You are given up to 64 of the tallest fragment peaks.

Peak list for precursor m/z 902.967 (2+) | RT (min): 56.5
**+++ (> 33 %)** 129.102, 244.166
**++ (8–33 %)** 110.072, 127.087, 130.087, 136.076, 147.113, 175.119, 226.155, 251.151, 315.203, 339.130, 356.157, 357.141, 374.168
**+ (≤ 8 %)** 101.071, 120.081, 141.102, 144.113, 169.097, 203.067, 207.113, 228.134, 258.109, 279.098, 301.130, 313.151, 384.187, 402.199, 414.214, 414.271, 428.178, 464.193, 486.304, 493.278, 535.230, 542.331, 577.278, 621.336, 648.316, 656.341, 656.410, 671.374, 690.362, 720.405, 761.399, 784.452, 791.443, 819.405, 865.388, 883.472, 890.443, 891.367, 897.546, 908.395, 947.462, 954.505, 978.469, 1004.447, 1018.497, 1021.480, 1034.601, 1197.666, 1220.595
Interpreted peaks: 147.113 (y1); 244.166 (y2); 315.203 (y3); 414.271 (y4); 542.331 (y5); 671.374 (y6); 784.452 (y7); 897.546 (y8); 1034.601 (y9); 1197.666 (y10); 374.168 (b3); 908.395 (b7); 1021.480 (b8); 129.102 (y1-18); 130.087 (y1-17); 226.155 (y2-18); 356.157 (b3-18); 357.141 (b3-17); 428.178 (b4-17); 891.367 (b7-17); 1004.447 (b8-17); 141.102 (int AP-28); 169.097 (int AP); 228.134 (int QV); 251.151 (int HL); 258.109 (int EQ); 301.130 (int YH); 414.214 (int YHL); 464.193 (int YYH); 493.278 (int HLLE); 535.230 (int AYYH); 577.278 (int YYHL); 101.071 (imm Q); 110.072 (imm H); 136.076 (imm Y)
Matches:
1) [Carbamyl]-DSKAYYHLLEQVAPK: 90%
2) DSK[Carbamyl]AYYHLLEQVAPK: 10%
Molecular formula: C82H125N21O25; Calculated monoisotopic mass: 1803.9155 Da; Intensity explained: 71%; Backbone bonds with an ion: 11 of 14; From protein: Plastin-2 (LCP1, P13796); Position in protein: 295-309; Observed mass: 1803.919 Da; Stretches of unproven order: D1-K3, A4-Y5

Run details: The sample derives from Homo sapiens. The sample: clinical group: histologically normal; time: adult; material: monocytes; extract: SDS-PAGE gel protein fractionation; method: gel fractionation, LTQ Orbitrap Velos; fraction: 13. Enzymatic digestion was performed using trypsin. Fragment ions were generated by HCD.